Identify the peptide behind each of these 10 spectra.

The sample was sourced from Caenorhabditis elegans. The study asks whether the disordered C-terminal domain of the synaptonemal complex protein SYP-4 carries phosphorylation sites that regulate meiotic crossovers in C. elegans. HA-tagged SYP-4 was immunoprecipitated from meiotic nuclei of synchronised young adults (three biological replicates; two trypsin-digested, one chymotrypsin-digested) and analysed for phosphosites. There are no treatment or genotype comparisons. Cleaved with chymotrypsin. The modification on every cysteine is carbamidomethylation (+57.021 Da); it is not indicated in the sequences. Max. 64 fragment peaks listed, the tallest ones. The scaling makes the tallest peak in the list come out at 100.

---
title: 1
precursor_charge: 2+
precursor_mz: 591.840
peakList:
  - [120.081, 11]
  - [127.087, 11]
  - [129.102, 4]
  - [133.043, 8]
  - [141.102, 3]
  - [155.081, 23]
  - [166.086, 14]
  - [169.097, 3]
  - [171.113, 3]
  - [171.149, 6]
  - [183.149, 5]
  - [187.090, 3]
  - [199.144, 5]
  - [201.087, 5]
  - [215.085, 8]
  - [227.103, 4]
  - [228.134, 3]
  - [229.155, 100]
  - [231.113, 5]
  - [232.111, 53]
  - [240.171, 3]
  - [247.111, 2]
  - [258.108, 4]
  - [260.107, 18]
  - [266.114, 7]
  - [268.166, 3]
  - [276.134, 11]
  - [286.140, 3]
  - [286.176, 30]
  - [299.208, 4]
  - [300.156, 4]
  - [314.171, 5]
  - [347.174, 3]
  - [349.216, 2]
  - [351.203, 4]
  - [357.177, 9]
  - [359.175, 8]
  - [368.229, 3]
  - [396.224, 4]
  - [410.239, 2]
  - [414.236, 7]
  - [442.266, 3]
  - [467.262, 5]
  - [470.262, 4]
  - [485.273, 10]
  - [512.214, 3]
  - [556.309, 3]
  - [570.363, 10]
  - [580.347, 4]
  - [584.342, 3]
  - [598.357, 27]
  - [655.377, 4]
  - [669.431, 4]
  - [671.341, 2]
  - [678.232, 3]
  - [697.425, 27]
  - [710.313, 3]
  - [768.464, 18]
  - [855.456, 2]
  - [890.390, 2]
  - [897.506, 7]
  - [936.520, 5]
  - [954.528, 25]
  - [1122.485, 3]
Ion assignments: 127.087 -> internal GP-CO; 155.081 -> internal GP; 169.097 -> b2-NH3; 171.113 -> internal GL; 201.087 -> internal AE; 229.155 -> y2; 258.108 -> internal AEG; 268.166 -> y3-H2O; 286.140 -> internal GLD; 286.176 -> y3; 299.208 -> b3; 300.156 -> internal LDA; 349.216 -> b7++; 357.177 -> internal GLDA; 396.224 -> b4-H2O; 414.236 -> b4; 467.262 -> b5-H2O; 485.273 -> b5; 570.363 -> a6; 580.347 -> b6-H2O; 598.357 -> b6; 669.431 -> a7; 697.425 -> b7; 768.464 -> b8; 897.506 -> b9; 936.520 -> b10-H2O; 954.528 -> b10
Leading candidate: KGLDAIVAEGPL [secure]

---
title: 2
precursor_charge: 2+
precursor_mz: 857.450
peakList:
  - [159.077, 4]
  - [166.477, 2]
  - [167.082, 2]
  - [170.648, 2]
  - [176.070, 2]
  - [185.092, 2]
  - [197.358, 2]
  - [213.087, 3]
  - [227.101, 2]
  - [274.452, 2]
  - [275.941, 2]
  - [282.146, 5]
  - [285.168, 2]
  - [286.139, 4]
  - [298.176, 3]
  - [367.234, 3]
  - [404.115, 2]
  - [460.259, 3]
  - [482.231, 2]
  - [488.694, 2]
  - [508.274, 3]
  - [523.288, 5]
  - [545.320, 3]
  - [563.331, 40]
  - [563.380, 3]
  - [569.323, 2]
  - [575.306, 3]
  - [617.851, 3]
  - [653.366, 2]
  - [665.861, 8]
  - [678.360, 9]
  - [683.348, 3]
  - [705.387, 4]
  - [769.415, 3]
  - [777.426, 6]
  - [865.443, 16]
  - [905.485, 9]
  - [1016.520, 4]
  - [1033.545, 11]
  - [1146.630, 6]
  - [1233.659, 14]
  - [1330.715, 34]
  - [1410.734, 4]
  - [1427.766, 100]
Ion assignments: 159.077 -> b2; 167.082 -> internal PS-H2O; 185.092 -> internal PS; 282.146 -> internal PPS; 285.168 -> internal QR; 298.176 -> internal PSL; 508.274 -> y8-H2O++; 523.288 -> internal PPSLQ; 545.320 -> y4-H2O; 563.331 -> y4; 653.366 -> internal PSLQQV; 665.861 -> y11++; 678.360 -> y5; 705.387 -> y12-H2O++; 769.415 -> y13-H2O++; 777.426 -> y6; 905.485 -> y7; 1016.520 -> y8-NH3; 1033.545 -> y8; 1146.630 -> y9; 1233.659 -> y10; 1330.715 -> y11; 1410.734 -> y12-NH3; 1427.766 -> y12
Leading candidate: SAQPPSLQQVDQRLF [secure]

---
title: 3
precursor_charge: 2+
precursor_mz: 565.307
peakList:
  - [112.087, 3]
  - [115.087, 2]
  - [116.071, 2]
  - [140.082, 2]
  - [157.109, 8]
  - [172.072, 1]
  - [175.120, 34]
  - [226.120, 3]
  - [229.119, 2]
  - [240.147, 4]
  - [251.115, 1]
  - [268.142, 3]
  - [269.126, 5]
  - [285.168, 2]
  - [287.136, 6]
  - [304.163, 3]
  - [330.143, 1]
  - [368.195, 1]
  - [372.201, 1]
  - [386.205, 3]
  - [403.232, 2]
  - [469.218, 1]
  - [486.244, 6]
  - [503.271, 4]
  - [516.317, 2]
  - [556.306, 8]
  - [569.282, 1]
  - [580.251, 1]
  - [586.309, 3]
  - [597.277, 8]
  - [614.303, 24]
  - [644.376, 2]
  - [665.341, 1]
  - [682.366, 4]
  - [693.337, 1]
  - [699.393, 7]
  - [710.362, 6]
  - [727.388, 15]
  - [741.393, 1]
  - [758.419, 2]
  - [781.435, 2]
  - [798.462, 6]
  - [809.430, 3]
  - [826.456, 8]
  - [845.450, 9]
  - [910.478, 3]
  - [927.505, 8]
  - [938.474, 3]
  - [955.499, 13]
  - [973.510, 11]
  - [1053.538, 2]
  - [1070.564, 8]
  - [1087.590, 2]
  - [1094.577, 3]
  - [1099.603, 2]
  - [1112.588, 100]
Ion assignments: 112.087 -> imm. R-NH3; 157.109 -> y1-H2O; 175.120 -> y1; 229.119 -> internal VE; 268.142 -> b2-NH3; 285.168 -> b2; 287.136 -> y2-NH3; 304.163 -> y2; 330.143 -> internal QSN; 372.201 -> b3; 386.205 -> y3-NH3; 403.232 -> y3; 469.218 -> b4-NH3; 486.244 -> b4; 516.317 -> y4; 556.306 -> prec-H2O++; 586.309 -> a5; 597.277 -> b5-NH3; 614.303 -> b5; 644.376 -> y5; 699.393 -> a6; 710.362 -> b6-NH3; 727.388 -> b6; 741.393 -> y6-NH3; 758.419 -> y6; 798.462 -> a7; 809.430 -> b7-NH3; 826.456 -> b7; 845.450 -> y7; 927.505 -> a8; 938.474 -> b8-NH3; 955.499 -> b8; 973.510 -> y8
Leading candidate: RQSNQLVER [secure]

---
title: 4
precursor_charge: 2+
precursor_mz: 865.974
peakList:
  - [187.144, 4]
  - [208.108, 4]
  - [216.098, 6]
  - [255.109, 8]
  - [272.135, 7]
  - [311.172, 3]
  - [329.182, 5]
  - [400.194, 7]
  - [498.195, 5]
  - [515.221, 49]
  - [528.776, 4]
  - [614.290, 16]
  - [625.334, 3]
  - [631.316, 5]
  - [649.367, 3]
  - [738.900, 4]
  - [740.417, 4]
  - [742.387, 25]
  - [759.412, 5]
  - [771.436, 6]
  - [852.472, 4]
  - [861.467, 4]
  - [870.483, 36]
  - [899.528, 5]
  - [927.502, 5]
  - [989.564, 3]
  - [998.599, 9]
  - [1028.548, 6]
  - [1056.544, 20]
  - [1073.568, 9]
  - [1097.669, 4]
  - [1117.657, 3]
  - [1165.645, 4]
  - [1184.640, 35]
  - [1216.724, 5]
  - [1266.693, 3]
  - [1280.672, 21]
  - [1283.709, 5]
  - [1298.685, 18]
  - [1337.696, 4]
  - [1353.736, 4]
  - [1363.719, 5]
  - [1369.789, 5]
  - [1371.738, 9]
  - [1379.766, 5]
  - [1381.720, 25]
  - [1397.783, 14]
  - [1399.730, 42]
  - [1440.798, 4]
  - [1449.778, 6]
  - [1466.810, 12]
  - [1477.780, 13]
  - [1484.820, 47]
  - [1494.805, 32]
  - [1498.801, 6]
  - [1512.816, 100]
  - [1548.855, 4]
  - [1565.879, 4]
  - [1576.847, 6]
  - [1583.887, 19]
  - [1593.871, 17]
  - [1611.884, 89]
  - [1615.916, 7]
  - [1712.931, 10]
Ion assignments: 216.098 -> internal NT; 255.109 -> b2-NH3; 272.135 -> b2; 311.172 -> internal NTI-H2O; 329.182 -> internal NTI; 400.194 -> b3; 498.195 -> b4-NH3; 515.221 -> b4; 528.776 -> b9++; 614.290 -> b5; 742.387 -> b6; 852.472 -> b7-H2O; 861.467 -> y8; 870.483 -> b7; 927.502 -> b8; 989.564 -> y9; 1028.548 -> a9; 1056.544 -> b9; 1117.657 -> y10; 1184.640 -> b10; 1216.724 -> y11; 1280.672 -> b11-H2O; 1298.685 -> b11; 1371.738 -> a12; 1381.720 -> b12-H2O; 1399.730 -> b12; 1484.820 -> a13; 1494.805 -> b13-H2O; 1512.816 -> b13; 1583.887 -> a14; 1593.871 -> b14-H2O; 1611.884 -> b14; 1615.916 -> y14
Leading candidate: DRQDVKKGEKNTIVT [secure]

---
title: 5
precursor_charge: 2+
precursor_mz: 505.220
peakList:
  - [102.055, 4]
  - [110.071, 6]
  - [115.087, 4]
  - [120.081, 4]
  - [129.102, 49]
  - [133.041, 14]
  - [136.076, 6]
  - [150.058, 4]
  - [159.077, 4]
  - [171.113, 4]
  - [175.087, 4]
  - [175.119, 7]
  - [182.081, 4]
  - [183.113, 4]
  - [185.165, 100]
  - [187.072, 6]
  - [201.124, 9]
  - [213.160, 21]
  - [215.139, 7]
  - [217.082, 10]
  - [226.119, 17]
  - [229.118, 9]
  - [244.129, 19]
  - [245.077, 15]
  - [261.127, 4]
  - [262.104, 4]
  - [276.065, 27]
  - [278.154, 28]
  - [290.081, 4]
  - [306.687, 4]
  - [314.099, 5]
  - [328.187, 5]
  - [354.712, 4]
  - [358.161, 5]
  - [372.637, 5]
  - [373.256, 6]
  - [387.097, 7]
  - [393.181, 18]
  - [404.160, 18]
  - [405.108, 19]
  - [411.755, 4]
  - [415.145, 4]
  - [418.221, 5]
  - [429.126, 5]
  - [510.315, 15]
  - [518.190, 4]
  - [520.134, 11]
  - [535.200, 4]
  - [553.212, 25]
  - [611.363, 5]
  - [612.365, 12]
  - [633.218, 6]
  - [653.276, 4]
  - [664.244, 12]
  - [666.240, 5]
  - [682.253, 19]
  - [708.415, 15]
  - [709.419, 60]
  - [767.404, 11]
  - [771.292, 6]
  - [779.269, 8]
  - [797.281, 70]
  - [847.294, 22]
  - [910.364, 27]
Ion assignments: 102.055 -> imm. E; 150.058 -> y1; 185.165 -> a2; 201.124 -> internal LD-CO; 213.160 -> b2; 217.082 -> internal DE-CO; 229.118 -> internal LD; 244.129 -> internal DK; 245.077 -> internal DE; 261.127 -> y2-NH3; 276.065 -> internal CD; 278.154 -> y2; 290.081 -> internal EC; 328.187 -> b3; 358.161 -> internal LDE; 387.097 -> internal DEC-H2O; 393.181 -> y3; 404.160 -> internal CDK; 405.108 -> internal DEC; 518.190 -> internal LDEC; 520.134 -> internal DECD; 535.200 -> y4-H2O; 553.212 -> y4; 664.244 -> y5-H2O; 682.253 -> y5; 779.269 -> y6-H2O; 797.281 -> y6; 910.364 -> y7
Leading candidate: VLDECDKM [secure]

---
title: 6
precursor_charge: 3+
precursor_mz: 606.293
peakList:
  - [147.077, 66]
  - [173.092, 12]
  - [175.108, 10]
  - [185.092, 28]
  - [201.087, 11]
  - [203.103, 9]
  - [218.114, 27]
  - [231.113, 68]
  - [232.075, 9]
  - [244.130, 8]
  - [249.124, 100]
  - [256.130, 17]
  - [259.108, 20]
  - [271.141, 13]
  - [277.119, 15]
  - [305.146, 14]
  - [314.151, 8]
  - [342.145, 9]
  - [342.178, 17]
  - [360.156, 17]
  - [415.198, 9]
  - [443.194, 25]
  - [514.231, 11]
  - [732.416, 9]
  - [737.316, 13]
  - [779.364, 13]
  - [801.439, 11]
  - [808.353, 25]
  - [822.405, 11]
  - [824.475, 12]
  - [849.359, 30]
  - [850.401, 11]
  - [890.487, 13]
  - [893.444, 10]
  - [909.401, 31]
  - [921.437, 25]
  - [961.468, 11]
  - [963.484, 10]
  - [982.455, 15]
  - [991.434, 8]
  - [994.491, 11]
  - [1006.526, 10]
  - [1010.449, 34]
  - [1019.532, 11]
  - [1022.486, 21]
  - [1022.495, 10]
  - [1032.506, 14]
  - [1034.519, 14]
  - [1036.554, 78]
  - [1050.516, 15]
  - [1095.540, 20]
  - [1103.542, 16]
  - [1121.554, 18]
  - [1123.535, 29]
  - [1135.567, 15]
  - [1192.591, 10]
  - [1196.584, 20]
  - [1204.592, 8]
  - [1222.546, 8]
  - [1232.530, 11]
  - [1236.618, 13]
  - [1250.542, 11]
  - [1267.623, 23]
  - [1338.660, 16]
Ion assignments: 147.077 -> y1; 201.087 -> y2-NH3; 218.114 -> y2; 244.130 -> internal TAA; 249.124 -> a2; 259.108 -> b2-H2O; 277.119 -> b2; 305.146 -> y3; 360.156 -> b3-H2O; 732.416 -> internal PDRHLI; 824.475 -> y7; 1019.532 -> y9-NH3; 1036.554 -> y9; 1196.584 -> y10; 1267.623 -> y11; 1338.660 -> y12
Leading candidate: EFTTAACPDRHLISAQ [secure]

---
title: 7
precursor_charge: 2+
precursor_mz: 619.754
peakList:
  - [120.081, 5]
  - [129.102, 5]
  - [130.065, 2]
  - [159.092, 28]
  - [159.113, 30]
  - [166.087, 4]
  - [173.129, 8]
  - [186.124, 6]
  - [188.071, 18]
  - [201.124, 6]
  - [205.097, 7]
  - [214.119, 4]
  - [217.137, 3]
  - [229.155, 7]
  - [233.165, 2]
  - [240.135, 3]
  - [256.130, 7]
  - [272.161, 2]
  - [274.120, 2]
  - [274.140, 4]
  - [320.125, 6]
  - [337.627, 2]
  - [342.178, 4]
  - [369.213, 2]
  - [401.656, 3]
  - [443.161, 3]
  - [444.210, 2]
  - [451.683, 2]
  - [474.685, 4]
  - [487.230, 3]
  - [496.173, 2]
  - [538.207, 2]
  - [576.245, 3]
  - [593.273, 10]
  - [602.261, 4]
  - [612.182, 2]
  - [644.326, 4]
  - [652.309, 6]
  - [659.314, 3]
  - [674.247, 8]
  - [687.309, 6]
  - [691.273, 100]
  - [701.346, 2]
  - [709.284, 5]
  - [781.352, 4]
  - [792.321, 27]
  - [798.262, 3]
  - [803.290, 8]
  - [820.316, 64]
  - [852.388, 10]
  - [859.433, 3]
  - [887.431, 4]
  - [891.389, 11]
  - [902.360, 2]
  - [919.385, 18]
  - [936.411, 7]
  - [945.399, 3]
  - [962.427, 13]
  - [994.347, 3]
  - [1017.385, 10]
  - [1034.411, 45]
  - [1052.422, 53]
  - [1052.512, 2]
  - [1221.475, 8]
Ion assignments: 159.092 -> imm. W; 186.124 -> a2; 205.097 -> y1; 214.119 -> b2; 320.125 -> y2; 342.178 -> b3; 674.247 -> b6-NH3; 691.273 -> b6; 792.321 -> a7; 798.262 -> y6; 803.290 -> b7-NH3; 820.316 -> b7; 891.389 -> a8; 902.360 -> b8-NH3; 919.385 -> b8; 1017.385 -> b9-NH3; 1034.411 -> b9
Leading candidate: NVQVPDEVDW + a calcium ion in place of two protons (+37.947 Da) (site open) [probable]

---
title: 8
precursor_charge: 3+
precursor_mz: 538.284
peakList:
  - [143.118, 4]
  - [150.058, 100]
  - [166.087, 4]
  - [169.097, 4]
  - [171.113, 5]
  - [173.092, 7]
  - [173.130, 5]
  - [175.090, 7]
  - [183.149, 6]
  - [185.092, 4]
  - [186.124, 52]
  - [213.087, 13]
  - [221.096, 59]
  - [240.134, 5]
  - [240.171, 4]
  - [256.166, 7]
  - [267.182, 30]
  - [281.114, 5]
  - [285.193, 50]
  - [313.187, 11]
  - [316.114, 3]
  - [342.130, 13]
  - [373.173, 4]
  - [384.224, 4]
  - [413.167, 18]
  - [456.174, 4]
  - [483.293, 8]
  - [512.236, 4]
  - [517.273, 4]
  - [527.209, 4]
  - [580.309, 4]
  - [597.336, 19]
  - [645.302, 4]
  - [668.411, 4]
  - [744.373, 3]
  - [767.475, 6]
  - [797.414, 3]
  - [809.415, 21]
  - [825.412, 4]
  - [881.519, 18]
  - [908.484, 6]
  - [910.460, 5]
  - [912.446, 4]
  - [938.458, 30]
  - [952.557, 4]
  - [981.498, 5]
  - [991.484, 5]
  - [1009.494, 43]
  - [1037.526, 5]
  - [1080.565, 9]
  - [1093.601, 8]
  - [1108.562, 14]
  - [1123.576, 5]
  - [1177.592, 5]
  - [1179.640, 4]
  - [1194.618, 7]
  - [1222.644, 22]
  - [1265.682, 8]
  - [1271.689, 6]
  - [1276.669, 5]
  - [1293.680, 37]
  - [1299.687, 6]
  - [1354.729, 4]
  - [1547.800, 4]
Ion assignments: 143.118 -> internal AV-CO; 150.058 -> y1; 169.097 -> b2-NH3; 171.113 -> internal AV; 185.092 -> internal PS; 186.124 -> b2; 213.087 -> internal PD; 221.096 -> y2; 267.182 -> b3-H2O; 285.193 -> b3; 313.187 -> internal PSK; 316.114 -> internal DEA; 342.130 -> internal PDE; 384.224 -> internal PSKA; 413.167 -> internal PDEA; 456.174 -> internal NPDE; 483.293 -> internal PSKAV; 512.236 -> internal PDEAV; 597.336 -> internal PSKAVN; 668.411 -> b7; 767.475 -> b8; 881.519 -> b9; 1093.601 -> b11; 1222.644 -> b12; 1265.682 -> a13; 1293.680 -> b13
Leading candidate: GKVPSKAVNPDEAVAM [secure]

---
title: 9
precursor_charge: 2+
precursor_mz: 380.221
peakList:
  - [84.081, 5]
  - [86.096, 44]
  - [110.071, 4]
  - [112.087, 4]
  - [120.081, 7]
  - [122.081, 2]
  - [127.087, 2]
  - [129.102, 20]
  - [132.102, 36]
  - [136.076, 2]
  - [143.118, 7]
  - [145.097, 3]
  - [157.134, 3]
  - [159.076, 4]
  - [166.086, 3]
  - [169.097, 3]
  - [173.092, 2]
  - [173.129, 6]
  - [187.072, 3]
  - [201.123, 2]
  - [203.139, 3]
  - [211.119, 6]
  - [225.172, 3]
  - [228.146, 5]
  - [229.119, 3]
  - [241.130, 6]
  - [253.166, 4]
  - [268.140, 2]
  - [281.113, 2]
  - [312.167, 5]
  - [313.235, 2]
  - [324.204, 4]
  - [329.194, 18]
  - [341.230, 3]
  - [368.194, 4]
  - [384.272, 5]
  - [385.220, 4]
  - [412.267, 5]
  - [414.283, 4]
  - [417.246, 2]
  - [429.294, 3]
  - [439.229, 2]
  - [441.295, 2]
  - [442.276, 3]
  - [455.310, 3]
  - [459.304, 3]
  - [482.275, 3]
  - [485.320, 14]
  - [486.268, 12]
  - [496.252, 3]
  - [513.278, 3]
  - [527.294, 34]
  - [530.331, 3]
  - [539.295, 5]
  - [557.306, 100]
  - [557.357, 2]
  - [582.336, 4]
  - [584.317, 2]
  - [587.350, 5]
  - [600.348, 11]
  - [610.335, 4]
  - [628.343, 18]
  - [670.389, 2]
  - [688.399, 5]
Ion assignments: 86.096 -> imm. L/I; 112.087 -> imm. R-NH3; 132.102 -> y1; 145.097 -> a2; 159.076 -> internal DA-CO; 173.092 -> b2; 187.072 -> internal DA; 201.123 -> internal ID-CO; 203.139 -> y2; 229.119 -> internal ID; 312.167 -> b3-NH3; 329.194 -> b3; 385.220 -> internal RID; 414.283 -> a4; 442.276 -> b4; 486.268 -> internal TRID; 539.295 -> b5-H2O; 557.306 -> b5; 587.350 -> y5; 600.348 -> a6; 610.335 -> b6-H2O; 628.343 -> b6; 670.389 -> y6-H2O; 688.399 -> y6
Leading candidate: ATRIDAL [secure]

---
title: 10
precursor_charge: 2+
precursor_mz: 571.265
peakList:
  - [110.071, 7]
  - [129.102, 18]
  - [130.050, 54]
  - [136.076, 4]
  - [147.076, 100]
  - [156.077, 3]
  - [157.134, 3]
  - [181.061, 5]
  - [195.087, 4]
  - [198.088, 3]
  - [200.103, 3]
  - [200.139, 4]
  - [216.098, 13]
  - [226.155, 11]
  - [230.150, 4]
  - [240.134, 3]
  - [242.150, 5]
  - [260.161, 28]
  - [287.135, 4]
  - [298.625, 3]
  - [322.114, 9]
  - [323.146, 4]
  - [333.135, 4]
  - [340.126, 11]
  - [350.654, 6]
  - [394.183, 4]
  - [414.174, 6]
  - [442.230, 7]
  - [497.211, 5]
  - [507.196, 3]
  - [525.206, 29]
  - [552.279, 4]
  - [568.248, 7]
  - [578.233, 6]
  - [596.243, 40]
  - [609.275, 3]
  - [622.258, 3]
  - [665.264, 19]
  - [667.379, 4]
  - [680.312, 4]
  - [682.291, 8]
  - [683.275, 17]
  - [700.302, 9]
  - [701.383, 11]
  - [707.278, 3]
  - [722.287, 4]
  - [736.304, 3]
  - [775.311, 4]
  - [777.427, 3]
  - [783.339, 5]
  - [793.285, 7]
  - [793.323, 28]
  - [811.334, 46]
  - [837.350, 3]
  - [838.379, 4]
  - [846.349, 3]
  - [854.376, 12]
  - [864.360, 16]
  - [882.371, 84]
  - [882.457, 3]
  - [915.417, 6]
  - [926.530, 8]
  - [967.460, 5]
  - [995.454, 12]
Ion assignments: 110.071 -> imm. H; 130.050 -> y1-NH3; 147.076 -> y1; 195.087 -> internal HG; 198.088 -> internal SQ-H2O; 200.103 -> internal QA; 216.098 -> internal SQ; 242.150 -> y2-H2O; 260.161 -> y2; 287.135 -> internal QAS; 298.625 -> b6++; 322.114 -> b3-H2O; 323.146 -> internal HGQ; 333.135 -> b7-H2O++; 340.126 -> b3; 394.183 -> internal HGQA; 442.230 -> y4-NH3; 497.211 -> a5; 507.196 -> b5-H2O; 525.206 -> b5; 568.248 -> a6; 578.233 -> b6-H2O; 596.243 -> b6; 665.264 -> b7-H2O; 683.275 -> b7; 783.339 -> a8; 793.323 -> b8-H2O; 811.334 -> b8; 854.376 -> a9; 864.360 -> b9-H2O; 882.371 -> b9; 967.460 -> a10; 995.454 -> b10
Leading candidate: SDHGQASQALQ [secure]